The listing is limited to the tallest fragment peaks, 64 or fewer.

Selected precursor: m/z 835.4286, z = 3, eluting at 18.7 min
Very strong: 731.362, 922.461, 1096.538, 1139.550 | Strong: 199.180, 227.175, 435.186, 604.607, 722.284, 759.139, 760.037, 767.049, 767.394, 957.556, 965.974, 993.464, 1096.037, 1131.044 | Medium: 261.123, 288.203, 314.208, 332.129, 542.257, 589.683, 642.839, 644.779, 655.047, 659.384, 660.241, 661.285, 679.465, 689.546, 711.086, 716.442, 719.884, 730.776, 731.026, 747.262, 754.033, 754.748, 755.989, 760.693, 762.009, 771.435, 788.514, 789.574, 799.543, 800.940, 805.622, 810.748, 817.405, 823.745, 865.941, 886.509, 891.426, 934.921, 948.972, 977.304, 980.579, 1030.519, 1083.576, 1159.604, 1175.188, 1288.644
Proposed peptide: LLSPYSPQTQETDSAVQK(+114.04)ELR
Assignment confidence: 90%
Chemical formula: C107H174N30O39; Theoretical neutral mass: 2503.2554 Da; Backbone bonds with an ion: 9 of 20; From protein: Disco-interacting protein 2 homolog B (DIP2B, Q9P265); Residues: 48-68; Order taken from the database: P4-Y5, P7-T12, D13-S14, V16-Q17, K18-E19, L20-R21
Annotated peaks: a2 (199.180); b2 (227.175); y2 (288.203); b3 (314.208); int. SPYS (435.186); y4 (659.384); y18+++ (731.026); y19+++ (760.037); y6 (886.509); y15++ (922.461); y7 (957.556); y16++ (965.974); y18++ (1096.037); y18++ isotope (1096.538); y19-NH3++ (1131.044); y19++ (1139.550); y9 (1159.604)

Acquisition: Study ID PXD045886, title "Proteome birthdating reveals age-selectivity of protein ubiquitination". In terms of species, the sample is from Homo sapiens. The peptides result from digestion with trypsin. The spectra come from Orbitrap Fusion Lumos, and fragmentation was by HCD.